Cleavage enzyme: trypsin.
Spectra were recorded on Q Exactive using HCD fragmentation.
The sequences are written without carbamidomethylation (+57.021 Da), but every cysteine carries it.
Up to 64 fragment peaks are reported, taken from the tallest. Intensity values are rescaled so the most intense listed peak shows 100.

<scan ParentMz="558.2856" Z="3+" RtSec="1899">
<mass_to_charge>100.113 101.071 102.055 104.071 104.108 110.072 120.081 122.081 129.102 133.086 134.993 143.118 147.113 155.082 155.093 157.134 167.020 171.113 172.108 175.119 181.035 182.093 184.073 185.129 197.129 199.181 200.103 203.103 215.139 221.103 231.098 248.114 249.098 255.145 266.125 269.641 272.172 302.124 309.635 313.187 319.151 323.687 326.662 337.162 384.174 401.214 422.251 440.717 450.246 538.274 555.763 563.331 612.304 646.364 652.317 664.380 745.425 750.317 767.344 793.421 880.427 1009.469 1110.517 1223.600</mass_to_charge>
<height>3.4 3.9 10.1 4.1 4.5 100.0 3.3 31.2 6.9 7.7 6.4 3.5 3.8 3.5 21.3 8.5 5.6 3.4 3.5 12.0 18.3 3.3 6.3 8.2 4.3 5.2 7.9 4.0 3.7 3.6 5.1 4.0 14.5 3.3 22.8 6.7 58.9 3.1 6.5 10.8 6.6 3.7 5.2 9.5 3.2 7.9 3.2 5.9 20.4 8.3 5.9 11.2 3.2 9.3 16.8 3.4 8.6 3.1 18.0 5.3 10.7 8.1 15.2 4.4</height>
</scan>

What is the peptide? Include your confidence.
{"HQALITELDNHEPR": "almost certain"}

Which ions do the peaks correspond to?
110.072 imm(H), 272.172 y2, 266.125 b2, 450.246 b4, 767.344 y6, 652.317 y5, 1110.517 y9, 249.098 b2-NH3, 175.119 y1, 563.331 b5, 313.187 int. QAL, 880.427 y7, 102.055 imm(E), 337.162 b3, 646.364 b6-H2O, 157.134 int. AL-CO, 538.274 y4, 185.129 int. AL, 1009.469 y8, 200.103 int. QA, 401.214 y3, 269.641 y4 2+, 319.151 b3-H2O, 555.763 y9 2+, 440.717 y7 2+, 793.421 b7, 326.662 y5 2+, 231.098 int. TE, 1223.600 y10, 197.129 int. IT-H2O, 248.114 b2-H2O, 203.103 int. TE-CO, 101.071 imm(Q), 215.139 int. IT, 323.687 b6-H2O 2+, 172.108 int. QA-CO, 664.380 b6, 255.145 y2-NH3, 612.304 y10 2+, 384.174 y6 2+, 422.251 a4, 750.317 y6-NH3